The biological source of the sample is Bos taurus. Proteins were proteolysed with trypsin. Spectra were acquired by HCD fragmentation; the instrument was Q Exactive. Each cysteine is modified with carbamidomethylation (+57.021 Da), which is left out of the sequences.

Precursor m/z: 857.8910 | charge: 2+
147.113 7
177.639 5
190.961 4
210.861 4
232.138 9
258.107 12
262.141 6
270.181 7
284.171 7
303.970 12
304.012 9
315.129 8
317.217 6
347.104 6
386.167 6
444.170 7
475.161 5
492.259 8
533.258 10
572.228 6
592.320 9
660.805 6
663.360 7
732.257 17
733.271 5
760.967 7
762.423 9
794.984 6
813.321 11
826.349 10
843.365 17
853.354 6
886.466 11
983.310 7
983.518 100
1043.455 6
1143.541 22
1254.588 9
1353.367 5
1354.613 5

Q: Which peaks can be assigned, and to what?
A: 147.113 [y1], 317.217 [y3], 886.466 [y8], 983.518 [y9], 492.259 [y9²⁺], 1143.541 [y10], 258.107 [b3], 315.129 [b4], 444.170 [b5], 572.228 [b6], 732.257 [b7], 386.167 [int QQE], 475.161 [int GEQC]

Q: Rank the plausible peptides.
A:
1. ADAGEQCPPSQQEGLK, very strong

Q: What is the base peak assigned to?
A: The annotation at m/z 983.518 is y9, which stands for the last 9 residues (PPSQQEGLK), charge 1+.

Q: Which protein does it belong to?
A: Collagen alpha-1(XVI) chain (COL16A1, A0AAA9TRJ7), residues 22 to 37.

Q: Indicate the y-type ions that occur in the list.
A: y1, y3, y8, y9 and y10.

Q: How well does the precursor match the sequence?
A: Calc. m/z 857.8887, error +2.7 ppm.